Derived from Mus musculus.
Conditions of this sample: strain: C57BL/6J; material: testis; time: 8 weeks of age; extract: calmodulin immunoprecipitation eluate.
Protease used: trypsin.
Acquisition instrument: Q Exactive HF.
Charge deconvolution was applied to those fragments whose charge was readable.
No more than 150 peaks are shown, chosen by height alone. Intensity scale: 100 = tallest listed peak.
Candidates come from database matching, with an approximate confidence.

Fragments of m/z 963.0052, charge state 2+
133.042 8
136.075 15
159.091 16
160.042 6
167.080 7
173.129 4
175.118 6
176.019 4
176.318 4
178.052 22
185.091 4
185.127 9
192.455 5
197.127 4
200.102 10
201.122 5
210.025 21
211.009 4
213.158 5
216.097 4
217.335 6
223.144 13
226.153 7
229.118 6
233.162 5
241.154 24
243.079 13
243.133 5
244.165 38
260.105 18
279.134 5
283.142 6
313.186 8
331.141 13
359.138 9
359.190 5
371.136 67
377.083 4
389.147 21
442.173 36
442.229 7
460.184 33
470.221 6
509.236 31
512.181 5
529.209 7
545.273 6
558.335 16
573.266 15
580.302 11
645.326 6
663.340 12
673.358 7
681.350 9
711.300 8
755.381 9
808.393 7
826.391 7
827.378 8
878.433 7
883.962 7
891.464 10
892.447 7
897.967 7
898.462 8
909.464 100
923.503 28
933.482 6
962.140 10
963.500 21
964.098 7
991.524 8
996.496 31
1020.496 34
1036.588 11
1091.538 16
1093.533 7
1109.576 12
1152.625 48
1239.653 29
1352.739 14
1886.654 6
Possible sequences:
* EMQAILSPGPSQLTLDPK (0.90)
Modifications: none
Chemical formula: C84H141N21O28S
Mass error: -0.9 ppm
Bonds covered: 7 of 17
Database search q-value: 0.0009
Protein: E3 ubiquitin-protein ligase TRIM69 (Trim69, Q80X56)
Residues: 314-331
Protein's organism: Mus musculus
Observed mass: 1923.996 Da
Assignments: 244.165: y2; 359.190: y3; 1152.625: y11; 1239.653: y12; 1352.739: y13; 389.147: b3; 460.184: b4; 573.266: b5; 226.153: y2-H2O; 243.079: b2-H2O; 371.136: b3-H2O; 442.173: b4-H2O; 755.381: b7-H2O; 1093.533: b11-H2O; 545.273: a5; 167.080: internal SP-H2O; 173.129: internal LS-CO; 185.091: internal SP; 185.127: internal AI; 200.102: internal QA; 201.122: internal LS; 216.097: internal SQ; 229.118: internal LD; 260.105: internal MQ; 313.186: internal QAI; 331.141: internal MQA; 580.302: internal PGPSQL